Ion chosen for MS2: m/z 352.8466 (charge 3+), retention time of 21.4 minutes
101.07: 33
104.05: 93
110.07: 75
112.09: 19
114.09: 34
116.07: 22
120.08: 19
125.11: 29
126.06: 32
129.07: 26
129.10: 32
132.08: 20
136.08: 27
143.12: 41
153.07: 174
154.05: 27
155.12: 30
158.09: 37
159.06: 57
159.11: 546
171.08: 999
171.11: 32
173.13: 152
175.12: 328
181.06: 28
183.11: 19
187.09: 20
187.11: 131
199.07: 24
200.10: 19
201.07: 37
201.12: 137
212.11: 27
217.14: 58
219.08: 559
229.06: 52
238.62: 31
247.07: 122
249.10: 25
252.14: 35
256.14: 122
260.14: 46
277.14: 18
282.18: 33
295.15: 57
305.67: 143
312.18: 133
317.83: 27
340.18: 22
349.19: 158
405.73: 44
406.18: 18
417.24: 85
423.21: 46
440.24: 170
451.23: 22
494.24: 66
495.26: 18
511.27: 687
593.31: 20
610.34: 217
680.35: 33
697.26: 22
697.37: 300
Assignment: DMLSVAQHR
Match confidence: 99%
Could also be: none found
Modified residues: none
Chemical formula: C43H73N15O14S
Bond coverage: 7 of 8
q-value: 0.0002
From protein: Apolipoprotein B-100 (apoba, A0A1S3SQ44)
Residues: 416-424
Taxon: Salmo salar
Measured neutral mass: 1055.518 Da
Order not fixed by the main ion series: D1-M2
What each peak is: {"y(4)": 511.27, "a(2)": 219.08, "internal SV-28": 159.11, "y(1)": 175.12, "y(6)": 697.37, "y(5)": 610.34, "y(3)": 440.24, "y(6)^2+": 349.19, "internal LS-28": 173.13, "y(5)^2+": 305.67, "internal LS": 201.12, "y(2)": 312.18, "internal SV": 187.11, "y(4)^2+": 256.14, "b(2)": 247.07, "immonium M": 104.05, "immonium H": 110.07, "y(4)-17": 494.24, "y(2)-17": 295.15, "b(2)-18": 229.06, "y(3)-17": 423.21, "y(7)^2+": 405.73, "internal VA-28": 143.12, "y(1)-17": 158.09, "y(6)-17": 680.35, "immonium Q": 101.07, "internal VA": 171.11, "y(3)-17^2+": 212.11, "y(6)-18^2+": 340.18, "y(5)-17": 593.31, "internal LS-18": 183.11, "internal AQ": 200.10, "immonium R-17": 112.09}

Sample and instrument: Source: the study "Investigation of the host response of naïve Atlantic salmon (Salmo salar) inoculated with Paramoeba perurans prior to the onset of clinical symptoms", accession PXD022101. In terms of species, the sample is from Salmo salar. Sample conditions: material: blood serum. The digest was prepared with trypsin. Instrument = Q Exactive; fragmentation = HCD.